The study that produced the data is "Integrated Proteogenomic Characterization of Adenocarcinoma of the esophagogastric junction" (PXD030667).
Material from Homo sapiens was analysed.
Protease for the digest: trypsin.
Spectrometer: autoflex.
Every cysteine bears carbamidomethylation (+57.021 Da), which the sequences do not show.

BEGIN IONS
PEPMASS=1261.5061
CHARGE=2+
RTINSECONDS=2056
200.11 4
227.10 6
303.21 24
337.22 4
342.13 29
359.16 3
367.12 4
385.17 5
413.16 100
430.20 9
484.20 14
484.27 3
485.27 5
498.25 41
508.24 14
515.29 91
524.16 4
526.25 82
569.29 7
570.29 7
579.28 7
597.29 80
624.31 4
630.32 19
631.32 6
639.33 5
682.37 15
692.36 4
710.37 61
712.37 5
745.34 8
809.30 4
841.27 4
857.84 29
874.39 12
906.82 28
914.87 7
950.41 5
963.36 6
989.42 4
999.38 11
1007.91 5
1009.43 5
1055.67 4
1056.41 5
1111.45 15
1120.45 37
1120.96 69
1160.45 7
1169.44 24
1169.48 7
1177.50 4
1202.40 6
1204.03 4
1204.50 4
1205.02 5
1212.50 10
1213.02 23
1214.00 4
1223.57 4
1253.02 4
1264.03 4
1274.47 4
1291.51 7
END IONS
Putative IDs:
1) AIPEDAIPEES(ph)GDEDEDDPDKR (0.99)
Precursor mass error: -1.6 ppm
Intensity explained: 79%
Residues the ladder does not order: A1-I2, P3-E4, P8-E14, P19-D20, K21-R22
Fragment matches:
* 303.21 = y2
* 515.29 = y4
* 630.32 = y5
* 745.34 = y6
* 874.39 = y7
* 989.42 = y8
* 906.82 = y15^2+
* 963.36 = y16^2+
* 1056.41 = y18^2+
* 1169.44 = y20^2+
* 526.25 = b5
* 597.29 = b6
* 710.37 = b7
* 809.30 = y14-H3PO4^2+
* 857.84 = y15-H3PO4^2+
* 1120.45 = y20-H3PO4^2+
* 1160.45 = y20-H2O^2+
* 508.24 = b5-H2O
* 579.28 = b6-H2O
* 692.36 = b7-H2O
* 498.25 = a5
* 569.29 = a6
* 682.37 = a7
* 1212.50 = prec-H3PO4^2+
* 342.13 = int PED
* 413.16 = int PEDA
* 1120.96 = y20-H3PO4^2+ M+1